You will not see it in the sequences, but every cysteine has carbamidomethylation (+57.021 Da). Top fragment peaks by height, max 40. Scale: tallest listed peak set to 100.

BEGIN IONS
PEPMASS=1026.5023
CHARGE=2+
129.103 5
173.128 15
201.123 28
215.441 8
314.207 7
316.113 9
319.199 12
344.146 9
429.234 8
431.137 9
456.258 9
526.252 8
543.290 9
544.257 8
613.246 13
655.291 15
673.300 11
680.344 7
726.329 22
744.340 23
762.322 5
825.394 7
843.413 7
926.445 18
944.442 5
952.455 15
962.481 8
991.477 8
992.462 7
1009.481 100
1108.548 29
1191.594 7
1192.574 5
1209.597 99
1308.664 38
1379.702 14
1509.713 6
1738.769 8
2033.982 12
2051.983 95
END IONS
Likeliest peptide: SLLDDEAVTVGGTNHSHATK (99%)
Mods: none
Elemental formula: C85H138N26O33
Monoisotopic mass: 2050.9920 Da
Matched intensity: 79%
Bond coverage: 14 of 19
From protein: Catalase (LOC100826491, I1HA44)
Taxon: Brachypodium distachyon
Precursor neutral mass: 2050.990 Da
Assigned peaks: y3+ 319.199, y4+ 456.258, y5+ 543.290, y6+ 680.344, y9+ 952.455, y10+ 1009.481, y11+ 1108.548, y12+ 1209.597, y13+ 1308.664, y14+ 1379.702, y18++ 926.445, b2+ 201.123, b3+ 314.207, b4+ 429.234, b5+ 544.257, b6+ 673.300, b7+ 744.340, b8+ 843.413, b15+ 1509.713, y1-H2O+ 129.103, y10-H2O+ 991.477, y10-NH3+ 992.462, y12-H2O+ 1191.594, y12-NH3+ 1192.574, b5-H2O+ 526.252, b6-H2O+ 655.291, b7-H2O+ 726.329, b8-H2O+ 825.394, a2+ 173.128, internal DEA 316.113, internal LDD 344.146, internal DDEA 431.137

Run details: The sample is from Brachypodium distachyon. Sample conditions: material: leaf; health: healthy; extract: co-immunoprecipitation eluate, in-gel trypsin digest. The enzyme used for digestion was trypsin. The mass spectrometer was Q Exactive HF. The software merged each recognised isotope cluster into one peak at charge 1.